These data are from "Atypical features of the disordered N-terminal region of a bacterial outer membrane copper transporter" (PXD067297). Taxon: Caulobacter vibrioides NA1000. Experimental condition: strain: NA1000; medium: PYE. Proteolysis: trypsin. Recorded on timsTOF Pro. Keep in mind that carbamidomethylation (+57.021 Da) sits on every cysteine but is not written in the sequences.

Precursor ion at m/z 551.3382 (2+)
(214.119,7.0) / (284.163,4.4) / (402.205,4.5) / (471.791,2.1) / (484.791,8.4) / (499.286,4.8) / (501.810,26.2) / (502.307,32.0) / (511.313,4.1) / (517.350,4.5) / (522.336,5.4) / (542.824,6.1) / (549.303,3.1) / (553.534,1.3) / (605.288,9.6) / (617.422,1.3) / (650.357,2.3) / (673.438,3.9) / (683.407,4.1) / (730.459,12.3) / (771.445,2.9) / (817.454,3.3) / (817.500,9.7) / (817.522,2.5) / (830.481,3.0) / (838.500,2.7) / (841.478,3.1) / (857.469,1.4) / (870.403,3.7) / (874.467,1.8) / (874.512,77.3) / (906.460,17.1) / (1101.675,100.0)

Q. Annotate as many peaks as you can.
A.
214.119  GGV internal
284.163  b7-H2O 2+
501.810  y10 2+
502.307  y10 2+ isotope
517.350  y4
542.824  prec-NH3 2+
673.438  y6
730.459  y7
817.500  y8
874.512  y9
1101.675  prec

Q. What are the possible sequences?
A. VKGSGGVTLKR
Match confidence: confident
Alternatives: -

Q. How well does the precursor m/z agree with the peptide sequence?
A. theoretical_mz=551.3406; error=-4.3 ppm.